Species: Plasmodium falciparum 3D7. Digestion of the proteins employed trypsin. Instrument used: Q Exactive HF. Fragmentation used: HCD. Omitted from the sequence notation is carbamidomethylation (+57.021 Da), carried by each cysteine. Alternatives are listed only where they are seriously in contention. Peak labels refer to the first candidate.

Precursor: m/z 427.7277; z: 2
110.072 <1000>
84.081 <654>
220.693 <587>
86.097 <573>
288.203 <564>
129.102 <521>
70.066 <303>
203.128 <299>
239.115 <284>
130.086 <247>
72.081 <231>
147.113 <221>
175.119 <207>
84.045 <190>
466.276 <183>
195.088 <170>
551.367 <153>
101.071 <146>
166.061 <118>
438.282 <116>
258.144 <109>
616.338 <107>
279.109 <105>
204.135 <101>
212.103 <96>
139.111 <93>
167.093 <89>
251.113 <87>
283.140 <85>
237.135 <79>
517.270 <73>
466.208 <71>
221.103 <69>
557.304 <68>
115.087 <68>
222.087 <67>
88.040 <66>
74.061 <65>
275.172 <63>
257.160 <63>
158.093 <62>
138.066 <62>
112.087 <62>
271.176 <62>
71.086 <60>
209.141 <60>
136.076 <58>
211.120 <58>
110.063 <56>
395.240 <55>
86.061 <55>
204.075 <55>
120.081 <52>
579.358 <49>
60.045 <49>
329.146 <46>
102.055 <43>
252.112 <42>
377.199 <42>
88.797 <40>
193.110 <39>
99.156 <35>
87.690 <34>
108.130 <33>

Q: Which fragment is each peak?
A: 175.119 is y1 +R, 288.203 is y2 +I, 517.270 is y4 +ND, 616.338 is y5 +V, 377.199 is y6++ +H, 239.115 is b2 +TH, 158.093 is y1-NH3, 271.176 is y2-NH3, 221.103 is b2-H2O, 74.061 is a1, 211.120 is a2, 329.146 is int(VND), 72.081 is imm(V), 86.097 is imm(L/I), 88.040 is imm(D), 110.072 is imm(H), 112.087 is imm(R-NH3)

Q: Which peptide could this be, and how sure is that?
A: THVNDIR
Confidence: probable
Next best: none

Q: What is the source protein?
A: Pre-mRNA-processing factor 19 (PF3D7_0308600, O77325), residues 93 to 99.

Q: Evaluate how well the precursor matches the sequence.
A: Referenced to the computed m/z of 427.7276, the error is +0.3 ppm.